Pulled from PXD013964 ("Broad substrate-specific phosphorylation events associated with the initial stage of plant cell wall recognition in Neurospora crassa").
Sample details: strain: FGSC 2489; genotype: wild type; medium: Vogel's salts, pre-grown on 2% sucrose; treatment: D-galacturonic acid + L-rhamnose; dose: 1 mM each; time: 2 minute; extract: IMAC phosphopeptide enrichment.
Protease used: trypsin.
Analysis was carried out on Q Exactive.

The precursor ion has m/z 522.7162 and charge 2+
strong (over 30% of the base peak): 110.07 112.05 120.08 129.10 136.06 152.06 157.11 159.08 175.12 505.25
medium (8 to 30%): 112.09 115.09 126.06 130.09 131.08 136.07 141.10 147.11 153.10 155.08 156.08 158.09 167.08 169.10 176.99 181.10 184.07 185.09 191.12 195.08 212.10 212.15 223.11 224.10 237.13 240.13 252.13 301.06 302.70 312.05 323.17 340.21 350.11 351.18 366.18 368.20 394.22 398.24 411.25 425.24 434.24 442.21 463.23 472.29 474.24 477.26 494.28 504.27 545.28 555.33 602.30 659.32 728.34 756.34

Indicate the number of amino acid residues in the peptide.
11 residues long.

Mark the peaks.
- y1, 175.12
- y5, 474.24
- y6, 545.28
- y7, 602.30
- y8, 659.32
- y1-H2O, 157.11
- y1-NH3, 158.09
- y9-H3PO4, 728.34
- a2, 191.12
- imm. R-NH3, 112.09
- imm. F, 120.08

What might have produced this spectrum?
AFS(ph)GGAGGQGR
Confidence: near certain

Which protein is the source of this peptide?
Uncharacterized protein (NCU05547, Q7S716), residues 217 to 227.

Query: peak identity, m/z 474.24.
Ion y5 is the peak at m/z 474.24: the last 5 residues (GGQGR), charge 1+.

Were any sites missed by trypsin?
None.